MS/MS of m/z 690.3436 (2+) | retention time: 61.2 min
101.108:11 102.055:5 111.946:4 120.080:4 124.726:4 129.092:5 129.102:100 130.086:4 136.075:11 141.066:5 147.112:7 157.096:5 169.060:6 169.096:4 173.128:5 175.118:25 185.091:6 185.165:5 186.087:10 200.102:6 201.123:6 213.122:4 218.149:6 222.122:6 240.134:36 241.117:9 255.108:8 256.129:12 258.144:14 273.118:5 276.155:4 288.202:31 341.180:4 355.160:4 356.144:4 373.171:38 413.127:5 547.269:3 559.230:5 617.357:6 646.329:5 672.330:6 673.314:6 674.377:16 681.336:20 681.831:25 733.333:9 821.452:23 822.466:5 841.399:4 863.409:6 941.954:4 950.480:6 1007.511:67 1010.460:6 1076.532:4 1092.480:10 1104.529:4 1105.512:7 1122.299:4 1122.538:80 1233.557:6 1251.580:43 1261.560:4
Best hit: KEN[Deamidated]GEFGSLELR (prob. 99%)
PTMs: deamidation on N3 | Elemental formula: C59H94N16O22 | Monoisotopic mass: 1378.6729 Da | Explained intensity: 63% | Bonds covered: 9 of 11 | Residues the ladder does not order: S8-E10
Marked peaks:
175.12	y1
288.20	y2
617.36	y5
674.38	y6
821.45	y7
950.48	y8
1007.51	y9
1122.54	y10
1251.58	y11
258.14	b2
373.17	b3
559.23	b5
1092.48	b10
1104.53	y10-H2O
1105.51	y10-NH3
1233.56	y11-H2O
240.13	b2-H2O
241.12	b2-NH3
355.16	b3-H2O
356.14	b3-NH3
101.11	a1
681.34	precursor-H2O++
681.83	precursor-NH3++
173.13	int(SL-CO)
201.12	int(SL)
102.06	imm E
120.08	imm F

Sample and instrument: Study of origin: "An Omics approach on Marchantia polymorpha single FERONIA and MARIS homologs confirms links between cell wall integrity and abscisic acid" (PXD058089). Derived from Marchantia polymorpha. Experimental condition: run type: fraction series; material: thallus with rhizoids; pooled conditions: Tak-1, Tak-2, Mpfer-1, Mpmri-1; extract: strong cation exchange fractionation; fraction: SCX fraction 7. Cleaved with trypsin. How were the spectra acquired? On Q Exactive Plus, using HCD.